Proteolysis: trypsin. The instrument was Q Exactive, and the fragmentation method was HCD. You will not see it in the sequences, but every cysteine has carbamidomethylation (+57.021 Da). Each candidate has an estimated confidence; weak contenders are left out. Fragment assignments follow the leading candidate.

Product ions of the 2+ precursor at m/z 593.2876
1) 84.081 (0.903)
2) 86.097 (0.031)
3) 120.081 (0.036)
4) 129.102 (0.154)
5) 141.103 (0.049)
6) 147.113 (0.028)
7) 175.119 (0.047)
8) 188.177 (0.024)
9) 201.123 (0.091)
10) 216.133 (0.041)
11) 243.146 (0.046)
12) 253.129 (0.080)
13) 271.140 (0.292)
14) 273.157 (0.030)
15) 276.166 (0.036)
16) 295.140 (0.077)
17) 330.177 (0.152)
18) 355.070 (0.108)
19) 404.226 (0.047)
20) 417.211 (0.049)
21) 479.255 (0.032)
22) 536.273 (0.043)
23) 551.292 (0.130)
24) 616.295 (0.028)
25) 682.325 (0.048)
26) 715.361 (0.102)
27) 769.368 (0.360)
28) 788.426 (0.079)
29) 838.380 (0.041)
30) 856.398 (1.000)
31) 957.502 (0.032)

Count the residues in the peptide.
It contains 9 residues.

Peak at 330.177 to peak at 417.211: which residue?
The distance between the peaks is 87.034, which fits the residue mass of serine (S), 87.032.

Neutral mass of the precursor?
M = (m/z − 1.00728) × 2 = 1184.561 Da.

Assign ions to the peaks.
- imm. F, 120.081
- y1, 175.119
- y2, 276.166
- b2, 330.177
- y3, 404.226
- b3, 417.211
- y4, 551.292
- y5, 682.325
- y6, 769.368
- y7-H2O, 838.380
- y7, 856.398

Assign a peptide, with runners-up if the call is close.
SK(gg)SSMFQTR
Estimated confidence: 0.99

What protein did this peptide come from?
Platelet glycoprotein 4 (Cd36, Q08857), residues 165 to 173.

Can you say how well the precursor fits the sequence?
Since the calculated m/z is 593.2877, the error works out to -0.1 ppm.